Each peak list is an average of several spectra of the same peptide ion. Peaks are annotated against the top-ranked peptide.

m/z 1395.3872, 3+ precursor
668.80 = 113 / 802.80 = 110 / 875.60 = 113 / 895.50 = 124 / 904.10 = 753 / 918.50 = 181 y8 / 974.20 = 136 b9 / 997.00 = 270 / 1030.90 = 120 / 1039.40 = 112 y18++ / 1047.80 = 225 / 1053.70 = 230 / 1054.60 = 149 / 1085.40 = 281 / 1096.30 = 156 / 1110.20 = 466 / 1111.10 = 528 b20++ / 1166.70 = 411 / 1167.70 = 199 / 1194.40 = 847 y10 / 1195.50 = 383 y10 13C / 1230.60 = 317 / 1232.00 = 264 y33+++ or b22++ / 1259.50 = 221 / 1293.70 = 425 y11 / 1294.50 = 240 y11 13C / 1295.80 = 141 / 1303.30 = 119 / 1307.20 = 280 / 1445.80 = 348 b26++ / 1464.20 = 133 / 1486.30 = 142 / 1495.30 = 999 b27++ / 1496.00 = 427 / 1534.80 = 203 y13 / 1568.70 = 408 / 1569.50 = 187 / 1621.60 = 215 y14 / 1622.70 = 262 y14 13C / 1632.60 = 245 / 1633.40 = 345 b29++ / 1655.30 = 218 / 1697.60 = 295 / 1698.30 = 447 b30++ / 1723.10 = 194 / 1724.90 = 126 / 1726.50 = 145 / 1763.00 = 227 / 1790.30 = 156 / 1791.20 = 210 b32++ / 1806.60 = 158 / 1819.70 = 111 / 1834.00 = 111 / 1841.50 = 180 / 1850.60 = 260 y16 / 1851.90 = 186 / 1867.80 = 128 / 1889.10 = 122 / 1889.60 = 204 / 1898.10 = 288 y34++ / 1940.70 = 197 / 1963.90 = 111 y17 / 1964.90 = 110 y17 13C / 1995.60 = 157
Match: MEETGISEPIHLGVISDWLLLQTSQLVFEEGETITLR, 90%
Modifications: none
Molecular formula: C187H299N45O61S
Theoretical neutral mass: 4183.1399 Da
Intensity explained: 43%
From protein: Low affinity immunoglobulin gamma Fc region receptor II (Fcgr2, Q63203)
Position in protein: 103-139

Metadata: The origin of the sample is Rattus norvegicus. Ion dissociation was performed by CID. MS2 resolution: low (0.5 m/z tolerance).